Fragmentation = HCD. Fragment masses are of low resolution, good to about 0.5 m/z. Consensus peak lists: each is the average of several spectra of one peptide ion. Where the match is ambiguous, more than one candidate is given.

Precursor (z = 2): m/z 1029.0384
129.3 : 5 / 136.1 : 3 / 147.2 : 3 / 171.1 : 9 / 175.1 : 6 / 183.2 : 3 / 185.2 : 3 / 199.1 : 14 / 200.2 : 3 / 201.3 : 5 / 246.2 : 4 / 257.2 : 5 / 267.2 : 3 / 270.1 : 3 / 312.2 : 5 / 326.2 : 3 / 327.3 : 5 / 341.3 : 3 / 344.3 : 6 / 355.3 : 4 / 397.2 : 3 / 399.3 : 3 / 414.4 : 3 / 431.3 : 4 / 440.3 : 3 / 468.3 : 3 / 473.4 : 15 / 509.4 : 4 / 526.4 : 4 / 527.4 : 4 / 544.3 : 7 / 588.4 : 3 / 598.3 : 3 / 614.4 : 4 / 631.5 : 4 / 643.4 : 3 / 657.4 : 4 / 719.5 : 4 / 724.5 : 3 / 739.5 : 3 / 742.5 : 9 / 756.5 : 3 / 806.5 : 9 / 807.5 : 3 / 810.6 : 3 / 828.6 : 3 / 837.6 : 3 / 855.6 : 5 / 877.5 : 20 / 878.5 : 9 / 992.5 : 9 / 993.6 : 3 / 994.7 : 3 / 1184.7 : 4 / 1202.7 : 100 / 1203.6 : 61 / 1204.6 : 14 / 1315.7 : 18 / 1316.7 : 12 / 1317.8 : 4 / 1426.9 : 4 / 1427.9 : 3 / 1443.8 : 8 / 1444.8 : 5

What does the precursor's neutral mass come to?
In daltons, 2056.062, from (m/z − 1.00728) × 2.

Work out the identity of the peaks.
y1 175.1; y2 246.2; y4 473.4; y5 588.4; y6 719.5; y7 806.5; y8 877.5; y9 992.5; y11 1202.7; y12 1315.7; y13 1443.8; b2 199.1; b3 312.2; b4 399.3; b6 614.4; b7 742.5; b8 855.6; y3-H2O 341.3; y11-H2O 1184.7; y13-NH3 1426.9; b7-H2O 724.5; b8-H2O 837.6; a2 171.1; y7 isotope 807.5; y8 isotope 878.5; y9 isotope 993.6; y11 isotope 1203.6; y12 isotope 1316.7; y13-NH3 isotope 1427.9; y13 isotope 1444.8

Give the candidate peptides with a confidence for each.
VVLSSQQLPLDASMDNIAR (confidence 99%)

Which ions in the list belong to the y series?
y1, y2, y4, y5, y6, y7, y8, y9, y11, y12 and y13.

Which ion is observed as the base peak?
The ion at m/z 1202.7 is y11, corresponding to the last 11 residues (PLDASMDNIAR), charge 1+.

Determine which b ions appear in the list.
b2, b3, b4, b6, b7 and b8.

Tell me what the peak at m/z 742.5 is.
The ion at m/z 742.5 is b7, corresponding to the first 7 residues (VVLSSQQ), charge 1+.